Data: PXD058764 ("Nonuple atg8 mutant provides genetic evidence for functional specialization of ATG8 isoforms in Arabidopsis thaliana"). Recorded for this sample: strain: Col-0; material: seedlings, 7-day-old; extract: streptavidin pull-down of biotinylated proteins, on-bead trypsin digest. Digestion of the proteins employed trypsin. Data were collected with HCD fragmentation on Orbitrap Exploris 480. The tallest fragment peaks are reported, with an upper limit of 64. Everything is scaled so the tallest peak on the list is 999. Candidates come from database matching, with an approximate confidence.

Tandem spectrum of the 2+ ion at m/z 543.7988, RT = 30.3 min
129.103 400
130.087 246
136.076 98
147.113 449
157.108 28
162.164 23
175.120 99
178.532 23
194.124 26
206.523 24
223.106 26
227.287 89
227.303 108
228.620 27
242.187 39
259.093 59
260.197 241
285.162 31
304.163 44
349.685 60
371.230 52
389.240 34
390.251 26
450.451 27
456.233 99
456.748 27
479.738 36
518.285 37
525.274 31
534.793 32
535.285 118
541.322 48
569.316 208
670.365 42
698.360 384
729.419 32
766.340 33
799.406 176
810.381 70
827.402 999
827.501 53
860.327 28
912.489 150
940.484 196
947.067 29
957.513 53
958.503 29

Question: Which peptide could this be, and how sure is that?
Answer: RNNAIEEIK
Estimated probability: 0.99
Lower-ranked matches: none

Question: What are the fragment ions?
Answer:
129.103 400 y1-H2O
130.087 246 y1-NH3
136.076 98 none
147.113 449 y1
157.108 28 none
162.164 23 none
175.120 99 none
178.532 23 none
194.124 26 none
206.523 24 none
223.106 26 none
227.287 89 none
227.303 108 none
228.620 27 b4^2+
242.187 39 y2-H2O
259.093 59 internal EE
260.197 241 y2
285.162 31 b5^2+
304.163 44 none
349.685 60 b6^2+
371.230 52 y3-H2O
389.240 34 y3
390.251 26 none
450.451 27 none
456.233 99 b4
456.748 27 y8-H2O^2+
479.738 36 none
518.285 37 y4
525.274 31 none
534.793 32 precursor-H2O^2+
535.285 118 precursor-NH3^2+
541.322 48 a5
569.316 208 b5
670.365 42 a6
698.360 384 b6
729.419 32 none
766.340 33 none
799.406 176 a7
810.381 70 b7-NH3
827.402 999 b7
827.501 53 none
860.327 28 none
912.489 150 y8-H2O
940.484 196 b8
947.067 29 none
957.513 53 none
958.503 29 none

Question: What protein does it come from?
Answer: 1-aminocyclopropane-1-carboxylate oxidase homolog 3 (At1g06650, Q8H1S4), residues 80 to 88 (shared; other genes: 2).

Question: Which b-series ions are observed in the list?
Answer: b4, b5, b6, b7 and b8.